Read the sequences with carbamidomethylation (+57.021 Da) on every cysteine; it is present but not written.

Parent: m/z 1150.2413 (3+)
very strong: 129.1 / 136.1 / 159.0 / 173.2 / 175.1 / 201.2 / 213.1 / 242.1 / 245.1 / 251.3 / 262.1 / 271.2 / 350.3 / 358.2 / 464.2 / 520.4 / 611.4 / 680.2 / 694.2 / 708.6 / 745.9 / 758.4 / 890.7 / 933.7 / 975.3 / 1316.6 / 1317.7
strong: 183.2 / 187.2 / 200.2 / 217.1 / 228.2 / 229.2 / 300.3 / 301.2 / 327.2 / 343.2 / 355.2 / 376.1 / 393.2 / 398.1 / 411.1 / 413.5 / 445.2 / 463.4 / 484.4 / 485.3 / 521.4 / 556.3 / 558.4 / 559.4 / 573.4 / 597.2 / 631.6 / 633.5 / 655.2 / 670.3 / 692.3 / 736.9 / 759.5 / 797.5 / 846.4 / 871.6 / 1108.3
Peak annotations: 262.1 -> y2 | 393.2 -> y3 | 464.2 -> y4 | 611.4 -> y5 | 758.4 -> y6 | 1316.6 -> y11 | 871.6 -> y16^2 | 251.3 -> b2 | 350.3 -> b3 | 463.4 -> b4 | 520.4 -> b5 | 633.5 -> b6 | 933.7 -> b10 | 573.4 -> b12^2 | 655.2 -> b13^2 | 975.3 -> b20^2 | 136.1 -> Y immonium | 1317.7 -> y11+i
Top candidate: IHVIGIGAGDPDYVTAQAVAALNDTEVFFAMDK [0.99]
Modified residues: none
Molecular formula: C155H238N38O49S
Monoisotopic mass: 3447.7021 Da
Error: +0.0 ppm
Matched intensity: 32%
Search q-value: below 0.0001
Source protein: Precorrin-6A synthase (Deacetylating) (cobF, A0R3P7)
Species: Mycolicibacterium smegmatis
Order not fixed by the main ion series: I1-H2, G7-D10, P11-D12, V14-Q17, A18-A20, A21-L22, N23-V27, D32-K33

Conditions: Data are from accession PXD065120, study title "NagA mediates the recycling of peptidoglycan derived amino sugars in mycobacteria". Organism: Mycolicibacterium smegmatis. The sample: material: whole cells; medium: Middlebrook 7H9; time: mid-exponential phase (OD600 0.8); genotype: wild type. Protein digestion was performed with trypsin. For these measurements the instrument was Orbitrap Fusion. Expect fragment mass errors of up to 0.5 m/z.